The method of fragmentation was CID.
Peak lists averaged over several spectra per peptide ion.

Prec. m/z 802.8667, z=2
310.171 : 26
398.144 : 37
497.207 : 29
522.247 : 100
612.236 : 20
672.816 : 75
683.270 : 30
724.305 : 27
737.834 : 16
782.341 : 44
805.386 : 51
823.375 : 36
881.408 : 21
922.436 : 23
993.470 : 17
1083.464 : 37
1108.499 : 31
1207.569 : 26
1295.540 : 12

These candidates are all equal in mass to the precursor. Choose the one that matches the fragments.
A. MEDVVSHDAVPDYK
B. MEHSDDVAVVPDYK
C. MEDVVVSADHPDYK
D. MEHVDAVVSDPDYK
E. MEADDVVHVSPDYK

D, that is, MEHVDAVVSDPDYK. Matched b and y ions by option: 5 for A, 7 for B, 5 for C, 17 for D and 5 for E.

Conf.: 0.99
What each peak is:
310.171 y2
398.144 b3
497.207 b4
522.247 y4
612.236 b5
672.816 y12++
683.270 b6
724.305 y6
782.341 b7
823.375 y7
881.408 b8
922.436 y8
993.470 y9
1083.464 b10
1108.499 y10
1207.569 y11
1295.540 b12